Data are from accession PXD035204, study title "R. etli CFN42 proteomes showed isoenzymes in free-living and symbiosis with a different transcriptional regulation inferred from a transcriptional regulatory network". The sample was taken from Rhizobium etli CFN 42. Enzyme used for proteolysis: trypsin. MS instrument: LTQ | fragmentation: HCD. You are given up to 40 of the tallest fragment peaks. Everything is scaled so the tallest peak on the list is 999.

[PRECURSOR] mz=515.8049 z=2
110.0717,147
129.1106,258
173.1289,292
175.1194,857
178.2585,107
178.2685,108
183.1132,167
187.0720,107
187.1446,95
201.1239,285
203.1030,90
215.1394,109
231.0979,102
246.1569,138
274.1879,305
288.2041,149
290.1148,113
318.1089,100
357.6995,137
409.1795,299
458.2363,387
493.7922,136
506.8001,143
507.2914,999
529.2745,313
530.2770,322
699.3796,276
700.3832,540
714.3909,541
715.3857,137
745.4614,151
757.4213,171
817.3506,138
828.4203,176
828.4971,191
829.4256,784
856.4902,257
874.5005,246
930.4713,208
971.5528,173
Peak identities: 175.1194 = y1 | 274.1879 = y2 | 745.4614 = y7 | 874.5005 = y8 | 757.4213 = b7 | 856.4902 = b8 | 828.4971 = a8 | 506.8001 = precursor-H2O++ | 507.2914 = precursor-NH3++
Top hit: RELLGSTVR (55%); alternatively RELLGTSVR (40%)
Neutral mass: 1029.595 Da
Further peaks fit a co-eluting peptide: VTEGLAPGER, charge 2, m/z 514.77; its peaks: 201.1239 = b2 | 458.2363 = y4 | 529.2745 = y5 | 699.3796 = y7 | 828.4203 = y8